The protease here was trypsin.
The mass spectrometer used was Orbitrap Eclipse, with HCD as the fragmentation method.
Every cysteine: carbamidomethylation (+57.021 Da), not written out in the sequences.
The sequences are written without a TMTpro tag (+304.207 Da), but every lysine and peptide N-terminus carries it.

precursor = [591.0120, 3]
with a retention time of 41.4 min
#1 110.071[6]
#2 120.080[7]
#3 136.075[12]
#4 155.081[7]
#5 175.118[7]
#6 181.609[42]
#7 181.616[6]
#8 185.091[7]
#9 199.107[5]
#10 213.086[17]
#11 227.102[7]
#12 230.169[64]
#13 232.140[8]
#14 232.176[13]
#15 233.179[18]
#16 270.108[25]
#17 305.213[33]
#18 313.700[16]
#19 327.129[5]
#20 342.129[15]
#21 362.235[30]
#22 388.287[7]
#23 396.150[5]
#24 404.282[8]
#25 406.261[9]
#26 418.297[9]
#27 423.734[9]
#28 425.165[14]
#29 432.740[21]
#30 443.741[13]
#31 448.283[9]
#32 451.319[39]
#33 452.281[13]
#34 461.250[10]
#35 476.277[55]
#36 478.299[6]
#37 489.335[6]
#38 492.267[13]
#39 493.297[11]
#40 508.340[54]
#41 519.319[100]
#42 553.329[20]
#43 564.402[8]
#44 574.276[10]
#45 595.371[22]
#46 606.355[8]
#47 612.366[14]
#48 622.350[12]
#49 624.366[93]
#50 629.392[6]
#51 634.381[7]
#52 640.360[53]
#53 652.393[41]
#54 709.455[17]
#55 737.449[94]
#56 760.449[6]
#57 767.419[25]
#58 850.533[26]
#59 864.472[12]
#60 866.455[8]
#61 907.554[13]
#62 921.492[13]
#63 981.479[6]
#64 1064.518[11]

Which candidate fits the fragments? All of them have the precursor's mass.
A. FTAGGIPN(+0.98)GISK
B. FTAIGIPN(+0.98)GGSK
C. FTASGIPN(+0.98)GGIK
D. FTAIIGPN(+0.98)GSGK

Selected: D, FTAIIGPN(+0.98)GSGK. b and y ions matched to peaks: 4 for A, 11 for B, 5 for C and 15 for D.

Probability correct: 99%
Labelled peaks: 120.080: immonium F, 155.081: int GP, 185.091: int PN(+0.98)-CO, 213.086: int PN(+0.98), 270.108: int GPN(+0.98), 305.213: whole tag, 327.129: int GPN(+0.98)G, 423.734: y6-H2O(2+), 432.740: y6(2+), 451.319: y1, 452.281: b1, 461.250: y7(2+), 508.340: y2, 553.329: b2, 595.371: y3, 606.355: b3-H2O, 624.366: b3, 634.381: y4-H2O, 652.393: y4, 709.455: a4, 737.449: b4, 767.419: y5, 850.533: b5, 864.472: y6, 907.554: b6, 921.492: y7